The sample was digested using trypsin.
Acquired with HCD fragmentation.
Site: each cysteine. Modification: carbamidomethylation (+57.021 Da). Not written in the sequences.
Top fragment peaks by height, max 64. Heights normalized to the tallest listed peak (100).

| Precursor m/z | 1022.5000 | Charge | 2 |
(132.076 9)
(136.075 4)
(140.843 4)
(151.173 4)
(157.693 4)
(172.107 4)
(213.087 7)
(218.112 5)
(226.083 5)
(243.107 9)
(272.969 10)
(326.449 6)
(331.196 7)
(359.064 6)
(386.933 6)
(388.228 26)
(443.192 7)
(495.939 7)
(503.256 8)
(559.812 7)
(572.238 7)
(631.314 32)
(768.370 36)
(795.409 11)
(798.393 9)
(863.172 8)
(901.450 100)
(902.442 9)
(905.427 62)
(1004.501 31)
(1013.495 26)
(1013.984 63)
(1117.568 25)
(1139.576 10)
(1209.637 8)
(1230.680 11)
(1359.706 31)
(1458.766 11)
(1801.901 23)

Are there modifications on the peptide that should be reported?
The answer is no.

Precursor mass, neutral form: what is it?
It is 2042.985 Da, since (m/z − 1.00728) × 2 gives that value.

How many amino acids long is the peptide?
It contains 18 residues.

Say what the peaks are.
901.450: y16²⁺ | 1013.984: precursor-NH3²⁺ | 905.427: y8 | 768.370: y7 | 631.314: y6 | 1359.706: y12 | 1004.501: y9 | 388.228: y3 | 1013.495: precursor-H2O²⁺ | 1117.568: y10 | 1801.901: y16 | 795.409: y14²⁺ | 1458.766: y13 | 1230.680: y11 | 1139.576: b10 | 243.107: b2 | 503.256: y4 | 443.192: internal PDMV | 572.238: internal PDMVE | 213.087: internal PD | 226.083: b2-NH3

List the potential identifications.
1. NQPDMVELLVHHGADVNR - 0.99

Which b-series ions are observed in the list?
b2 and b10.

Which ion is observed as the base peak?
The signal at m/z 901.450 corresponds to y16²⁺, namely the last 16 residues (PDMVELLVHHGADVNR), charge 2+.

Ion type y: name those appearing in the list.
y3, y4, y6, y7, y8, y9, y10, y11, y12, y13, y14 and y16.

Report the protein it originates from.
Ankyrin repeat and SOCS box protein 6 (ASB6, Q9NWX5), residues 114 to 131.